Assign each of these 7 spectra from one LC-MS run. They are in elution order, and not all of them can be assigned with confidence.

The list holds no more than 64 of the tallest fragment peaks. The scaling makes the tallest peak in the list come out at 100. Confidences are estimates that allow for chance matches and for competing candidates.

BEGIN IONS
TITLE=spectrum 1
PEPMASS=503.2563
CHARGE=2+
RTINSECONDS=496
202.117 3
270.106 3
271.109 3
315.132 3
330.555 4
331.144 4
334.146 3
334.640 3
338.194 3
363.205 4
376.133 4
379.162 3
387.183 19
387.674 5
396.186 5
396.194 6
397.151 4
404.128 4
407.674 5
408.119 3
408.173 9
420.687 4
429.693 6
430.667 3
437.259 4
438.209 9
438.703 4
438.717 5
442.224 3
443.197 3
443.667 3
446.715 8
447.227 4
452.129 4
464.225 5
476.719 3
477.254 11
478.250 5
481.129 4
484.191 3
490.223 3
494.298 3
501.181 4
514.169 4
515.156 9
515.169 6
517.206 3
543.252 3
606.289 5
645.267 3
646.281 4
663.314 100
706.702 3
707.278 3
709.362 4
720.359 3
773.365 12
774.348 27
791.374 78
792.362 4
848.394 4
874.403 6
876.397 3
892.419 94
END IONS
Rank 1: ITQGENCIK
Confidence in the match: 95%
Also possible: none
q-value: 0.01 | Protein: Complement C3 (C3, P01027)
What each peak is: 363.205 = y(3); 477.254 = y(4); 606.289 = y(5); 663.314 = y(6); 791.374 = y(7); 396.186 = y(7)(2+); 892.419 = y(8); 446.715 = y(8)(2+); 646.281 = y(6)-NH3; 773.365 = y(7)-H2O; 774.348 = y(7)-NH3; 387.183 = y(7)-H2O(2+); 387.674 = y(7)-NH3(2+); 874.403 = y(8)-H2O; 438.209 = y(8)-NH3(2+); 315.132 = QGE internal; 331.144 = NCI internal

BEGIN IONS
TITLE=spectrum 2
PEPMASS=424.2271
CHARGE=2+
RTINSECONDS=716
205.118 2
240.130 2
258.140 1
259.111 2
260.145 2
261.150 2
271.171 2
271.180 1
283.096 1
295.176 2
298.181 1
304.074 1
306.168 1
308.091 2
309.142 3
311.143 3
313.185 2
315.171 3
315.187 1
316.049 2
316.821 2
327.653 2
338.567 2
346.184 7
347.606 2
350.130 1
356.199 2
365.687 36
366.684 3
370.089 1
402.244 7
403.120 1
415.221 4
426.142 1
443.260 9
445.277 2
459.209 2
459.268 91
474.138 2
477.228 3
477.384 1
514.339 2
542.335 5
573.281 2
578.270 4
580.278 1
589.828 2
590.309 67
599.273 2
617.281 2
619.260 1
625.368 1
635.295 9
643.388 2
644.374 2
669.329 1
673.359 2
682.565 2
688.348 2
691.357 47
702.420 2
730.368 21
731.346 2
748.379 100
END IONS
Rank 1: VGTLGNTSV
Confidence in the match: 90%
Also possible: VGTMGNRL [5%]
More than one peptide fits the precursor and some of the fragments.
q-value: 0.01 | Protein: Vomeronasal type-1 receptor (Vmn1r209, Q5NC97)
What each peak is for the leading candidate: 205.118 = y(2); 306.168 = y(3); 477.228 = y(5); 590.309 = y(6); 691.357 = y(7); 748.379 = y(8); 258.140 = b(3); 730.368 = b(8); 573.281 = y(6)-NH3; 731.346 = y(8)-NH3; 240.130 = b(3)-H2O; 415.221 = precursor-H2O(2+)

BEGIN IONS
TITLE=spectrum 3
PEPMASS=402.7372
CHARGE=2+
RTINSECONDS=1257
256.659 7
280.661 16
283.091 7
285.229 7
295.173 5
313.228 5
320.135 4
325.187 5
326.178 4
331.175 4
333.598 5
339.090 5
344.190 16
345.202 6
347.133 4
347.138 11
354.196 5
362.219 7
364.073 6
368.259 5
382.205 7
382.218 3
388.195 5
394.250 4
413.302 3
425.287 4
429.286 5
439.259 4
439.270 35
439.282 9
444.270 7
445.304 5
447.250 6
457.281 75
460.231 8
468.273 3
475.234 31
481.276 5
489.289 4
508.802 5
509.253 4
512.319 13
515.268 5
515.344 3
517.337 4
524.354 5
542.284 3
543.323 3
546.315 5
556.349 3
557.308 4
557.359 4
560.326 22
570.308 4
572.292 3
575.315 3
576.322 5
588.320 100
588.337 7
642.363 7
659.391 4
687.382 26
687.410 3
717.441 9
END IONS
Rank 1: SGAKIMVV
Confidence in the match: 75%
Also possible: TKNIMVV [15%]
More than one peptide fits the precursor and some of the fragments.
What each peak is for the leading candidate: 717.441 = y(7); 344.190 = b(4); 457.281 = b(5); 588.320 = b(6); 687.382 = b(7); 326.178 = b(4)-H2O; 439.270 = b(5)-H2O; 570.308 = b(6)-H2O; 429.286 = a(5); 560.326 = a(6); 659.391 = a(7)

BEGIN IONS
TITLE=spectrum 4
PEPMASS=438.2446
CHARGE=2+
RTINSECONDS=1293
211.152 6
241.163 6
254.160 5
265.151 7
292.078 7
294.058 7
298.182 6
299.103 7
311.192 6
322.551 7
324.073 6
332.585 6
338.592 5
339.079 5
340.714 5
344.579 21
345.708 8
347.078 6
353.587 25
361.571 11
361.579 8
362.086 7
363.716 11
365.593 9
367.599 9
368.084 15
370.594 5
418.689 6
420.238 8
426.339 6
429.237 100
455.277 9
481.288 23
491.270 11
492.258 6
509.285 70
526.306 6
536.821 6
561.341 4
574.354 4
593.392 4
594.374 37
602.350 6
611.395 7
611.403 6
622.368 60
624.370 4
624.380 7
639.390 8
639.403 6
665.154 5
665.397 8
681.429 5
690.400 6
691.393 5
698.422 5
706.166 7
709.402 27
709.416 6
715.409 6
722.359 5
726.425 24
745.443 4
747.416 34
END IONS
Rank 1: QGLRALSM
Confidence in the match: 95%
Also possible: none
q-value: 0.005 | Protein: MMS19 nucleotide excision repair protein homolog (Mms19, Q9D071)
What each peak is: 690.400 = y(6); 345.708 = y(6)(2+); 747.416 = y(7); 455.277 = b(4); 526.306 = b(5); 639.390 = b(6); 726.425 = b(7); 363.716 = b(7)(2+); 509.285 = b(5)-NH3; 622.368 = b(6)-NH3; 311.192 = b(6)-H2O(2+); 709.402 = b(7)-NH3; 611.395 = a(6); 429.237 = precursor-H2O(2+)

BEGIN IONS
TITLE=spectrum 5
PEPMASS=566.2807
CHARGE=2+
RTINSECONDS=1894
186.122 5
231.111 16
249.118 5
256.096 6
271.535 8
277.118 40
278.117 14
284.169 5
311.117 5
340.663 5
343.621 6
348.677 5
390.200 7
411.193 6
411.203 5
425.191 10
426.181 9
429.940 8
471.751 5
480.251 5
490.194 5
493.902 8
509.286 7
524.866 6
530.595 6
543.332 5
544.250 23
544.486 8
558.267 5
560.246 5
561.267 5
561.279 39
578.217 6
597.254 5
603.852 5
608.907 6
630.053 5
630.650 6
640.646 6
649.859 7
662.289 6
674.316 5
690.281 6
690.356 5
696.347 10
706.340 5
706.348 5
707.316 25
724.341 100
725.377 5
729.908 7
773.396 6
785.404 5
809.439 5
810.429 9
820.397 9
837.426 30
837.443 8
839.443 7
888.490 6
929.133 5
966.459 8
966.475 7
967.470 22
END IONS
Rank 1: KGNFNYIEF
Confidence in the match: 85%
Also possible: other [15%]
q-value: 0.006
What each peak is: 186.122 = b(2); 561.279 = b(5); 724.341 = b(6); 837.426 = b(7); 966.475 = b(8); 277.118 = y(2)-H2O; 390.200 = y(3)-H2O; 544.250 = b(5)-NH3; 706.340 = b(6)-H2O; 707.316 = b(6)-NH3; 820.397 = b(7)-NH3; 696.347 = a(6)

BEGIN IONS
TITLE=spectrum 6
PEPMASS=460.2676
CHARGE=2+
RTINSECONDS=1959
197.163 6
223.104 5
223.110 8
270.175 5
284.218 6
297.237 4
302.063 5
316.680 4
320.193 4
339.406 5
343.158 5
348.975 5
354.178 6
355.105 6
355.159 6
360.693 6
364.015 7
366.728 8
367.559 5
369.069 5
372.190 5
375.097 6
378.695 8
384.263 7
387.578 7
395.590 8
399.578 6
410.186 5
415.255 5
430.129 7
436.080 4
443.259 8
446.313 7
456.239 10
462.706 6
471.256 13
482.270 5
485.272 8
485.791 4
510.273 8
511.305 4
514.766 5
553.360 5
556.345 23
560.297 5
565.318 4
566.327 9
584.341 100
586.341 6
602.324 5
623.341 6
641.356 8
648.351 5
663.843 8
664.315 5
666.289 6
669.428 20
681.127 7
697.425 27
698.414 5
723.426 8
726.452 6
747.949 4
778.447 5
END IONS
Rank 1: GGEKVLIGF
Confidence in the match: 80%
Also possible: other [20%]
What each peak is: 223.110 = y(2); 372.190 = b(4); 471.256 = b(5); 584.341 = b(6); 697.425 = b(7); 354.178 = b(4)-H2O; 355.159 = b(4)-NH3; 566.327 = b(6)-H2O; 443.259 = a(5); 556.345 = a(6); 669.428 = a(7)

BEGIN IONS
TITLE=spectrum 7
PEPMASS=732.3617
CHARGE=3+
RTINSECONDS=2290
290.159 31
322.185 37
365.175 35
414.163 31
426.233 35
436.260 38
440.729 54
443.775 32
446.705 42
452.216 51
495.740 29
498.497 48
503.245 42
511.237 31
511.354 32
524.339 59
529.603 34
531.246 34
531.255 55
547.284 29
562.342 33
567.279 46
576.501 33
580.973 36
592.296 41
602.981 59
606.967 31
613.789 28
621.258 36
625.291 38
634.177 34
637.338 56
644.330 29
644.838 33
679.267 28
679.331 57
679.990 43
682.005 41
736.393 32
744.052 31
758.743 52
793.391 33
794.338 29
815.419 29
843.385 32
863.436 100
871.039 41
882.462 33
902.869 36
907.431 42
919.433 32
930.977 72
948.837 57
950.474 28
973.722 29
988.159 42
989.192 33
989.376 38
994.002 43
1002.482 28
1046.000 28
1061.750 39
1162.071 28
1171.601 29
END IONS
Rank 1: NAAGHLDDLPGALSALSDLHAH
Confidence in the match: 60%
Also possible: other [40%]
What each peak is: 863.436 = y(8); 950.474 = y(9); 644.838 = y(13)(2+); 794.338 = b(8); 907.431 = b(9); 531.255 = b(11)(2+); 793.391 = b(17)-H2O(2+)

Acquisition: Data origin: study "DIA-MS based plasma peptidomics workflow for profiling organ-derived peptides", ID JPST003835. The sample derives from Mus musculus. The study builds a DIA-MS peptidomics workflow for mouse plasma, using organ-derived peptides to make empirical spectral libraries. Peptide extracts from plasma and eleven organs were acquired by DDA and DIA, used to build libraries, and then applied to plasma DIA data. Experimental condition: material: plasma; extract: endogenous peptide extract. No enzymatic digestion preceded the measurement of these peptides. The instrument used was timsTOF HT.